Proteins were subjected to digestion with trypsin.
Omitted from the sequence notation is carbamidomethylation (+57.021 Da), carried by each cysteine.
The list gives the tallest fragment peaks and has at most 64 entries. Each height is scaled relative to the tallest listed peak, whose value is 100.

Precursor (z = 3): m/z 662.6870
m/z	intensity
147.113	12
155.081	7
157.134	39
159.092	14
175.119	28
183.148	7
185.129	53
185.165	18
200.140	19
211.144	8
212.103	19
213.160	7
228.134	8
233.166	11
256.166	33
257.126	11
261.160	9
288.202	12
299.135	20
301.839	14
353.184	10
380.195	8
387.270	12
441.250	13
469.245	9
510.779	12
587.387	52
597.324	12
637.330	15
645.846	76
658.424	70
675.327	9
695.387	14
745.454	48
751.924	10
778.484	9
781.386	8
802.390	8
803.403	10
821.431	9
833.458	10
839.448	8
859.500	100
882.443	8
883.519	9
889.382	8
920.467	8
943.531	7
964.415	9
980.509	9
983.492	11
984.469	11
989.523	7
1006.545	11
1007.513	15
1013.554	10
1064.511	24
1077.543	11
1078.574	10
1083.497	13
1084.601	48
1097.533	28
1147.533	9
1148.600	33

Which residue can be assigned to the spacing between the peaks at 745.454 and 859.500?
The difference is 114.046, which corresponds to asparagine (N), residue mass 114.043.

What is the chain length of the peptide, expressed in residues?
20 residues.

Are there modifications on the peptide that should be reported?
Yes (oxidation on M12).

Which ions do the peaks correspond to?
157.134 is a2, 175.119 is y1, 185.129 is b2, 185.165 is int LV-CO, 212.103 is int NP, 213.160 is int LV, 256.166 is b3, 257.126 is int AAN, 288.202 is y2, 299.135 is int PNS, 387.270 is y3, 441.250 is b5, 587.387 is y5, 658.424 is y6, 745.454 is y7, 859.500 is y8, 980.509 is b11, 989.523 is y9-NH3, 1006.545 is y9, 1148.600 is y11

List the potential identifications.
ALAANPNSVAAM[+15.9949]NSASLVLR [99%]

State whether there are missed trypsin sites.
There are none.

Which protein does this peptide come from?
Uncharacterized protein (SMACR_04199, A0A8S8ZGA8), residues 68 to 87.

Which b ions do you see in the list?
b2, b3, b5 and b11.

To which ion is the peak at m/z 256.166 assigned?
That's b3 at m/z 256.166, in other words the first 3 residues (ALA), charge 1+.